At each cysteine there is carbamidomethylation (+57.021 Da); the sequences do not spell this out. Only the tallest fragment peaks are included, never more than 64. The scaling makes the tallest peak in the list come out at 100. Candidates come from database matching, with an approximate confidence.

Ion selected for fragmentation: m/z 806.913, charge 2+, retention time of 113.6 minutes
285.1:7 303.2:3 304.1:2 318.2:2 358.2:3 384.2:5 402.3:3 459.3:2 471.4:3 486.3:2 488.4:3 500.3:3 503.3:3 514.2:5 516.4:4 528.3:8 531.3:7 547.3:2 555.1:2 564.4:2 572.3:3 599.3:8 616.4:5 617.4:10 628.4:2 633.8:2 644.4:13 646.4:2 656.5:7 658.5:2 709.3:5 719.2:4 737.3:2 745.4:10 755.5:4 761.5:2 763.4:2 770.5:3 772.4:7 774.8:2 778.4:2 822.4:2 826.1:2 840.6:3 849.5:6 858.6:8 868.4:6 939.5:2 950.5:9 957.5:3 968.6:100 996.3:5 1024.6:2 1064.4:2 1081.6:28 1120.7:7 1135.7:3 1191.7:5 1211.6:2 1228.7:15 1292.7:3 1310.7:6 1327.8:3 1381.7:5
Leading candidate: AEEYYVLQSQVAGR
Estimated probability: 90%
Other candidates: nothing close
Modifications: none
Molecular formula: C71H109N19O24
Theoretical neutral mass: 1611.7893 Da
Explained intensity: 50%
Bond coverage: 8 of 13
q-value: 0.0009
Organism: Leishmania donovani
Neutral mass: 1611.811 Da
Stretches of unproven order: A1-Y4, S9-Q10, G13-R14
Fragment ions: 303.2 y3, 384.2 y4-H2O, 402.3 y4, 599.3 y6-H2O, 617.4 y6, 628.4 a5, 656.5 b5, 737.3 b6-H2O, 745.4 y7, 755.5 b6, 858.6 y8, 868.4 b7, 939.5 y9-H2O, 957.5 y9, 968.6 a8, 1120.7 y10, 1211.6 b10, 1292.7 b11-H2O, 1310.7 b11, 1381.7 b12

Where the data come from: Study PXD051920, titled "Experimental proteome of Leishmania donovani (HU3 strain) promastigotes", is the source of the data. Species: Leishmania donovani. Sample details: strain: HU3; material: promastigote cells; time: mid-logarithmic growth phase; medium: RPMI with 10% fetal bovine serum and hemin. The peptides come from proteins digested with trypsin. MS used: LTQ Orbitrap Velos. Fragments were measured at unit resolution, so match them within 0.5 m/z.